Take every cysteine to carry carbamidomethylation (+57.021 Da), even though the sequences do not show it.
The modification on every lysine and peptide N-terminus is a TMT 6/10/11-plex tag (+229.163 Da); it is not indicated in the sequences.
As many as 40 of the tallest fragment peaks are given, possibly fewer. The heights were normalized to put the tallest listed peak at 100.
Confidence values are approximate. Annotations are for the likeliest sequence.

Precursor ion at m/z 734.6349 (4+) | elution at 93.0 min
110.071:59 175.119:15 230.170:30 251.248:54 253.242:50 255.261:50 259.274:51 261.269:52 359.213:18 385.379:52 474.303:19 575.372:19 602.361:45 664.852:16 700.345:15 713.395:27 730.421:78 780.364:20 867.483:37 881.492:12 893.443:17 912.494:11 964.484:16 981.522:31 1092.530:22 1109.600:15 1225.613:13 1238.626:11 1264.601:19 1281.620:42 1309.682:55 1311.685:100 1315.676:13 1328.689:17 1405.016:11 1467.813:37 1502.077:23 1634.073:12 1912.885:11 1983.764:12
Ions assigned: 175.119: y1 +R, 474.303: y4 +VVT, 602.361: y5 +Q, 730.421: y6 +Q, 867.483: y7 +H, 981.522: y8 +N, 1281.620: y11 +GNE, 359.213: b1 +E, 1328.689: b10, 664.852: b10++, 713.395: y6-NH3, 1264.601: y11-NH3, 700.345: b4-NH3, 912.494: b6-NH3, 1311.685: b10-NH3, 110.071: immonium H, 230.170: intact tag
Matches:
1) ESDRIVEVNGVNIGNENHQQVVTR (confidence 0.90)
Elemental formula: C119[13C]4H204N39[15N]O43
Error: -0.2 ppm
Backbone bonds with an ion: 9 of 23
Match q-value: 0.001
Protein's organism: Mytilus galloprovincialis
Neutral mass: 2934.510 Da
Residues whose order the peaks leave open: S2-G10, V11-I13, G14-E16, V21-T23

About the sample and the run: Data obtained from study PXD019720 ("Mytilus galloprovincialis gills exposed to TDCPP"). The sample comes from Mytilus galloprovincialis. Sample conditions: run type: fraction series; material: gills; mixed conditions: control, solvent control (acetone) and TDCPP 10 µg/L at 7 and 28 days; extract: high pH reversed-phase peptide fraction; fraction: fraction 2. Protease for the digest: trypsin. Tandem mass spectra were obtained on LTQ Orbitrap Elite.